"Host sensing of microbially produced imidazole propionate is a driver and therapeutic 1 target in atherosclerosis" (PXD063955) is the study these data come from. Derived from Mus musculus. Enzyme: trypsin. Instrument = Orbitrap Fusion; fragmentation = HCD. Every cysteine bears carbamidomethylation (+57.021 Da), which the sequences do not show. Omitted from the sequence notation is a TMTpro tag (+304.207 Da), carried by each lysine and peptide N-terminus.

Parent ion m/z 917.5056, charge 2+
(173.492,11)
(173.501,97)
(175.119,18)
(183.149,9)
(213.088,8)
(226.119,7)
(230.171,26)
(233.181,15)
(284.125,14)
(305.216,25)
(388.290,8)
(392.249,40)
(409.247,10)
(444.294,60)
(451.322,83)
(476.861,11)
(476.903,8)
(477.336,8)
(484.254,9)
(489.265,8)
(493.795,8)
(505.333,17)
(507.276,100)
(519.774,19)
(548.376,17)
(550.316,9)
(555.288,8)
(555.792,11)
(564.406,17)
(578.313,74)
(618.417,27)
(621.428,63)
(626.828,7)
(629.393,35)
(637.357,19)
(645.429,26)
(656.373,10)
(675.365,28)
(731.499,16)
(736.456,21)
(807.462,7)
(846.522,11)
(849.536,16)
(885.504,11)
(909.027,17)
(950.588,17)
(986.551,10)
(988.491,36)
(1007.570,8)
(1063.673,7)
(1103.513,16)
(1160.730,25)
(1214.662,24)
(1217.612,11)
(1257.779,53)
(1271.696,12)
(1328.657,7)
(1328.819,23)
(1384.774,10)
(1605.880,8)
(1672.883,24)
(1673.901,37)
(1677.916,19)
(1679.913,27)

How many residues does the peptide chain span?
Number of residues: 14.

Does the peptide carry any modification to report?
Modifications to report: none.

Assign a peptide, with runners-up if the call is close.
SILLDCATPDAVVR, confident, 99%

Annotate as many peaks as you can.
y4 444.294; b1 392.249; y9 988.491; b3 618.417; cleaved tag 305.216; y1 175.119; b2 505.333; b4 731.499; y10 1103.513; b5 846.522; y6 656.373; a2 477.336